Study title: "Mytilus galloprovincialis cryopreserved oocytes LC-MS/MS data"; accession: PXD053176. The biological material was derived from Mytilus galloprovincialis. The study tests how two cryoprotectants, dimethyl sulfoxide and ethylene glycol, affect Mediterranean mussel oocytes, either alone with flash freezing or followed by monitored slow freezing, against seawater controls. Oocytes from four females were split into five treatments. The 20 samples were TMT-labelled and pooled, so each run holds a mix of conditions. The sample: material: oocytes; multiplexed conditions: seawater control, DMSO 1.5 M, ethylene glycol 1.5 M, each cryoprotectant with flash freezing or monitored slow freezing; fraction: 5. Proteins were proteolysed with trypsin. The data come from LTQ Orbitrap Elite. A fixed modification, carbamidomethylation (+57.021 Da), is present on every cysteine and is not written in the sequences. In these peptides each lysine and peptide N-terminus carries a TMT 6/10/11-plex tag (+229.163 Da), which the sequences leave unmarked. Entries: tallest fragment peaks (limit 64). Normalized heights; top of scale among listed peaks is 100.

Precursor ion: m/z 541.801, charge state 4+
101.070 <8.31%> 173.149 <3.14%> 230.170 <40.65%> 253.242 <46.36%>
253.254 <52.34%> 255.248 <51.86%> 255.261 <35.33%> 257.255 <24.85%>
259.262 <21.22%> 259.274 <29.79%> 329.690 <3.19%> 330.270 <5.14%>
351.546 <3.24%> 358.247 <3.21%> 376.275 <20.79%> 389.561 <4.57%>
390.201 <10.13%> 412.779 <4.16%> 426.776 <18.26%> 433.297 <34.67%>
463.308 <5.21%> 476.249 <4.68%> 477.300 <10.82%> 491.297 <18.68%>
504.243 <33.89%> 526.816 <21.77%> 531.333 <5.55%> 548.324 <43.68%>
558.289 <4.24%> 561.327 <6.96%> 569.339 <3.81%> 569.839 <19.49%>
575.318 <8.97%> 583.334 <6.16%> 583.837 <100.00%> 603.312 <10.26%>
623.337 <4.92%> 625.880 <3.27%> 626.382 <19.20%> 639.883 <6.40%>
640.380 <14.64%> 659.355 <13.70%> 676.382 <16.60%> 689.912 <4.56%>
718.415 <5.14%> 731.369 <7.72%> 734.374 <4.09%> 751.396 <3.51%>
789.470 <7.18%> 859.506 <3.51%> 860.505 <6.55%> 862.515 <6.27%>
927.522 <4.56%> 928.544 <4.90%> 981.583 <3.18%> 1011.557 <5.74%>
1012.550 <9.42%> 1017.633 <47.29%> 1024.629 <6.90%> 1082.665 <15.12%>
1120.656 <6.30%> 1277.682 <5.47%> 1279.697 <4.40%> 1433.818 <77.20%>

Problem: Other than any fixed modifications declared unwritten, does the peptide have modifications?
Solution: No, none to report.

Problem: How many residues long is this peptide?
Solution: 12 residues.

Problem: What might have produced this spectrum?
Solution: CNVQPIKDQCSK, probability 0.99

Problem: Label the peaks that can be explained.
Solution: 101.070: imm. Q | 230.170: whole tag | 376.275: y(1) | 390.201: b(1) | 463.308: y(2) | 476.249: a(2) | 504.243: b(2) | 575.318: a(3) | 603.312: b(3) | 623.337: y(3) | 731.369: b(4) | 734.374: y(4)-NH3 | 751.396: y(4) | 1433.818: y(8)

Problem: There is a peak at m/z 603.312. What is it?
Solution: m/z 603.312 is labelled b(3), which refers to the first 3 residues (CNV), charge 1+.

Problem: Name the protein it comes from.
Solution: Vitellogenin (MGAL_10B083961, A0A8B6F3S5), residues 2438 to 2449.

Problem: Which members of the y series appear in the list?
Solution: y1, y2, y3, y4 and y8.